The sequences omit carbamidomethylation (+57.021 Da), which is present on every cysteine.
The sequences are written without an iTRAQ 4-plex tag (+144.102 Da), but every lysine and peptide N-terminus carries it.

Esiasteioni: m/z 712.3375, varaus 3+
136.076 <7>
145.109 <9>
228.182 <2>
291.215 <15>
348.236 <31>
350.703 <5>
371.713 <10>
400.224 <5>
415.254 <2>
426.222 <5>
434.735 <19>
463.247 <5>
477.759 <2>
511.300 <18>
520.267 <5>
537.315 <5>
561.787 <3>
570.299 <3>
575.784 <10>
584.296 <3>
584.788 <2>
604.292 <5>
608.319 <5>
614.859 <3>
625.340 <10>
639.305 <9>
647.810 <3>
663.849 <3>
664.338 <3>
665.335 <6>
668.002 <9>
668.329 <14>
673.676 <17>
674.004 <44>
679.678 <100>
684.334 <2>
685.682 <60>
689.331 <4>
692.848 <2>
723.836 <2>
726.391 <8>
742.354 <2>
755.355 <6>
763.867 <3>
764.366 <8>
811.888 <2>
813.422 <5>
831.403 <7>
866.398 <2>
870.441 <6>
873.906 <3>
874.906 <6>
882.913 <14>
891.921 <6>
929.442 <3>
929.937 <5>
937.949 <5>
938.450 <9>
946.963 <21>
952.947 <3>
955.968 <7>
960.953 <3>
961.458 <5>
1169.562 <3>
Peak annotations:
291.215: y(1)
348.236: y(2)
511.300: y(3)
625.340: y(4)
726.391: y(5)
813.422: y(6)
870.441: y(7)
1169.562: y(11)
415.254: b(2)
371.713: b(5)²⁺
400.224: b(6)²⁺
608.319: y(4)-NH3
811.888: y(16)-H3PO4²⁺
434.735: b(7)-H3PO4²⁺
463.247: b(8)-H3PO4²⁺
520.267: b(10)-H3PO4²⁺
584.296: b(11)-H3PO4²⁺
763.867: b(15)-H3PO4²⁺
873.906: b(17)-H3PO4²⁺
679.678: p-H3PO4³⁺
136.076: imm Y
145.109: cleaved tag
Putative peptide: NRGNRGS(ph)GGGQGSTNYGK
Estimated probability: 99%
Formula: C76[13C]6H136N31[15N]2O32P; Mass error: -0.1 ppm; Intensity explained: 45%; Source protein: Heterogeneous nuclear ribonucleoprotein A/B (Hnrnpab, Q99020); Location: 254-271; Protein's organism: Mus musculus; Neutral mass: 2133.991 Da; Order not shown by the fragments: N1-R2, G3-R5, G8-Q11

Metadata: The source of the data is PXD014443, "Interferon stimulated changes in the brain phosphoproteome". The sample analysed here came from Mus musculus. Recorded for this sample: material: primary astrocytes; extract: singly phosphorylated peptides; fraction: 2. Digest: trypsin. Run on Q Exactive.